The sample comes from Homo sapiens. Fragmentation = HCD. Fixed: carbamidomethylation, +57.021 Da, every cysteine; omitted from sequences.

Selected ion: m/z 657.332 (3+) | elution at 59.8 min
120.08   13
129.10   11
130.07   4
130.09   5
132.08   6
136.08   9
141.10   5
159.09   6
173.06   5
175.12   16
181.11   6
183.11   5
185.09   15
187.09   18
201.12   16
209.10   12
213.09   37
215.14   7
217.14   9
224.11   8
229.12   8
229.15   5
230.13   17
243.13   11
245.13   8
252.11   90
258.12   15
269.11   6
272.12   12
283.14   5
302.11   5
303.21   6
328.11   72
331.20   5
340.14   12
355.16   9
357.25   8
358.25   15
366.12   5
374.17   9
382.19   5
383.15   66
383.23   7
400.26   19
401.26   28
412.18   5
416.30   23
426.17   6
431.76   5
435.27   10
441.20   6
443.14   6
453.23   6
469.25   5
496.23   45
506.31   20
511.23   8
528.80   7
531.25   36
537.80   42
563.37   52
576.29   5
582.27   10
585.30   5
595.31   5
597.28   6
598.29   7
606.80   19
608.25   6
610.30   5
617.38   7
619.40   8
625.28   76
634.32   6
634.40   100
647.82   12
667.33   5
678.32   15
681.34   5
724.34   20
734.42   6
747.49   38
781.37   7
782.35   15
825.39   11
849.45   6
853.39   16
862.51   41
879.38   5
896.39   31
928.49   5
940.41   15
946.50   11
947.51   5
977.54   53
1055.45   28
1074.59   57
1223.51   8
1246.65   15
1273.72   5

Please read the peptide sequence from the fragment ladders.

Since the precursor at m/z 657.332 has charge 3+, its neutral mass is 1968.974 Da.

We read the y series from the C-terminus, starting from water plus a proton (19.018):
y2 303.21: +284.19 = possibly K + R
y3 416.30: +113.09 = L/I
y4 563.37: +147.07 = F
y5 634.40: +71.03 = A
y6 747.49: +113.09 = L/I
y7 862.51: +115.02 = D
y8 977.54: +115.03 = D
y9 1074.59: +97.05 = P
y11 1246.65: +172.06 = possibly D + G
Beyond the last y ion, up to the whole peptide (MH+): 723.33 = a stretch that the mass alone does not identify

b ions read from the N-terminal end; the starting point is a proton (1.007):
b2 252.11: +251.10 = possibly H + N
b3 383.15: +131.04 = M
b4 496.23: +113.08 = L/I
b5 625.28: +129.05 = E
b6 724.34: +99.06 = V
b7 781.37: +57.03 = G
b8 896.39: +115.02 = D

That gives [251.10 Da]MLEVGDPDDLAFL[284.19 Da]; these steps do not settle the rest. Each L may be isoleucine.

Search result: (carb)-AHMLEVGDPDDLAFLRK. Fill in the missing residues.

251.10 Da is (carb)-AH, whose residues add up to 251.102.
284.19 Da is RK, whose residues add up to 284.196.
The whole peptide comes to 1968.973 Da, against 1968.974 measured.

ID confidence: 99%
Identified fragments: 120.08 -> immonium F | 129.10 -> y1-H2O | 130.09 -> y1-NH3 | 173.06 -> int. GD | 185.09 -> int. DP-CO | 201.12 -> int. EV-CO | 213.09 -> int. DP | 215.14 -> int. LE-CO | 217.14 -> int. ML-CO | 224.11 -> a2 | 229.12 -> int. EV | 243.13 -> int. LE | 245.13 -> int. ML | 252.11 -> b2 | 269.11 -> int. HM | 272.12 -> int. VGD | 303.21 -> y2 | 328.11 -> int. DPD | 355.16 -> a3 | 374.17 -> int. MLE | 382.19 -> int. HML | 383.15 -> b3 | 416.30 -> y3 | 431.76 -> y7^2 | 441.20 -> int. PDDL | 443.14 -> int. DPDD | 496.23 -> b4 | 511.23 -> int. HMLE | 528.80 -> y9-H2O^2 | 537.80 -> y9^2 | 563.37 -> y4 | 595.31 -> y10^2 | 597.28 -> a5 | 617.38 -> y5-NH3 | 625.28 -> b5 | 634.40 -> y5 | 724.34 -> b6 | 747.49 -> y6 | 781.37 -> b7 | 825.39 -> b15-H2O^2 | 862.51 -> y7 | 896.39 -> b8 | 977.54 -> y8 | 1074.59 -> y9 | 1246.65 -> y11